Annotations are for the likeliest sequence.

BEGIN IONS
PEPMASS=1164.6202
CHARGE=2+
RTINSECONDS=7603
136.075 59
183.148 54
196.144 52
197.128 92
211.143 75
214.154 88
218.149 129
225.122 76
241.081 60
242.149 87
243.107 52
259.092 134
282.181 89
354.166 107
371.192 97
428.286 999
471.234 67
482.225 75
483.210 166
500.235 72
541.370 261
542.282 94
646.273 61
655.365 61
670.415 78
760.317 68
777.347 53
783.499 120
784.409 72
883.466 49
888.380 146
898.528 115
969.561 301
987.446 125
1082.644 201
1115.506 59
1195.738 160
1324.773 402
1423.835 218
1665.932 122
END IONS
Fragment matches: 218.149 is y2 +AK | 428.286 is y4 +PL | 541.370 is y5 +L | 670.415 is y6 +E | 783.499 is y7 +L | 898.528 is y8 +D | 969.561 is y9 +A | 1082.644 is y10 +L | 1195.738 is y11 +L | 1324.773 is y12 +E | 1423.835 is y13 +V | 1665.932 is y15 +NQ | 242.149 is b2 +QL | 371.192 is b3 +E | 500.235 is b4 +E | 777.347 is b6 +YN | 225.122 is b2-NH3 | 354.166 is b3-NH3 | 482.225 is b4-H2O | 483.210 is b4-NH3 | 646.273 is b5-NH3 | 760.317 is b6-NH3 | 888.380 is b7-NH3 | 987.446 is b8-NH3 | 1115.506 is b9-H2O | 214.154 is a2 | 183.148 is LP-CO internal | 211.143 is LP internal | 241.081 is EE-H2O internal | 243.107 is NQ internal | 259.092 is EE internal | 282.181 is PLA internal | 136.075 is imm(Y)
Top candidate: QLEEYNQVELLADLELPLAK (high)
Error: -0.1 ppm
Share of listed intensity explained: 91%
Measured neutral mass: 2327.226 Da

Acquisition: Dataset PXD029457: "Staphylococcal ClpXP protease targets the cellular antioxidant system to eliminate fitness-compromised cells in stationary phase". The material is from Staphylococcus aureus. 100 µg protein reduced (DTT), alkylated (iodoacetamide), trypsin digested, C18 cleaned; 500 ng on 50 cm PepMap C18 nanoLC, 155 min gradient; Orbitrap Fusion Lumos DDA, HCD, MS1 120k, MS2 30k. The digesting enzyme was trypsin. Note that the instrument was Orbitrap Fusion Lumos.